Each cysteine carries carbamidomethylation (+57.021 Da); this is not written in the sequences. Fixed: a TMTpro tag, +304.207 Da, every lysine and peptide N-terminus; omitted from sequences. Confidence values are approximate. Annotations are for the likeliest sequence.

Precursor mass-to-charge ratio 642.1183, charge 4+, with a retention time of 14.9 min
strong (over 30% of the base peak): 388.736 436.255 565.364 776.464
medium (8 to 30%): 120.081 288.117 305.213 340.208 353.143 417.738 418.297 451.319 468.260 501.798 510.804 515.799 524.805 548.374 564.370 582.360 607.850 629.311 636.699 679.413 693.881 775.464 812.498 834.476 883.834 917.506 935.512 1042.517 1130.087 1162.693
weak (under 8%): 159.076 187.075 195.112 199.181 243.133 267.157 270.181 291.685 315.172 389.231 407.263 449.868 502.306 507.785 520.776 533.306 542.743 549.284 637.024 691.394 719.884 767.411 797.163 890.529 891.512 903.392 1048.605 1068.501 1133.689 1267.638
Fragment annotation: 451.319 y1 | 582.360 y2 | 291.685 y2++ | 679.413 y3 | 340.208 y3++ | 776.464 y4 | 388.736 y4++ | 418.297 b1 | 565.364 b2 | 834.476 b5 | 935.512 b6 | 1048.605 b7 | 693.881 y10-H2O++ | 917.506 b6-H2O | 159.076 TG internal | 195.112 PP internal | 243.133 LE internal | 288.117 ETG internal | 407.263 VIPP internal | 120.081 imm F | 305.213 cleaved tag
Peptide: IFPGDTILETGEVIPPMK
Est. probability: 0.99
Could also be: nothing close
Modified residues: only the fixed ones; Precursor mass error: +0.8 ppm; Protein: NADH dehydrogenase [ubiquinone] 1 beta subcomplex subunit 6 (NDUFB6, O95139); Organism: Homo sapiens; Precursor neutral mass: 2564.444 Da; Order taken from the database: P3-D5, L8-I14

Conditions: This one is from Homo sapiens. Sample conditions: run type: fraction series; material: spinal cord tissue; extract: high-pH reversed-phase peptide fraction; fraction: 06. Digestion of the proteins employed trypsin. Peptides were fragmented with HCD and the spectra were recorded on Orbitrap Astral.